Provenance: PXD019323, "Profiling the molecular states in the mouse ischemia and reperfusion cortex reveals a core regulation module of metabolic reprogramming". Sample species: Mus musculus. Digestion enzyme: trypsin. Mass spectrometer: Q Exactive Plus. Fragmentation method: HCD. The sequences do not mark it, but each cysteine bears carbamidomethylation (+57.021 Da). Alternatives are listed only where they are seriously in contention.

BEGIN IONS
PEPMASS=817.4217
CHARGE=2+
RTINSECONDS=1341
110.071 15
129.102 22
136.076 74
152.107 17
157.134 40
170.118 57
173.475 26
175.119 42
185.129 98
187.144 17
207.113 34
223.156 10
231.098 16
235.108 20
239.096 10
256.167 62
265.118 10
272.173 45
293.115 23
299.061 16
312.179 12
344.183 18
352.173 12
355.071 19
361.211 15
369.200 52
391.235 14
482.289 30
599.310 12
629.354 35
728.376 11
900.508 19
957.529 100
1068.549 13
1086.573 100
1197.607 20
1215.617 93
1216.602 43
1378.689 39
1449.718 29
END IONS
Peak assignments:
957.529  y8
1086.573  y9
185.129  b2
1215.617  y10
136.076  immonium Y
256.167  b3
369.200  y3
175.119  y1
157.134  a2
1378.689  y11
629.354  y5
207.113  AY-28 internal
482.289  y4
1449.718  y12
293.115  YE internal
235.108  AY internal
1197.607  y10-18
900.508  y7
110.071  immonium H
352.173  y3-17
599.310  y10-18^2
312.179  y2
265.118  YE-28 internal
Best hit: IAAYEEGGK[hydroxyisobutyryl]FIGHR (confidence 0.90)
Formula: C74H112N20O22
Error: +1.7 ppm
Cleavages seen: 11 of 13
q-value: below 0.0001
Residues the ladder does not order: I1-A2, G8-K9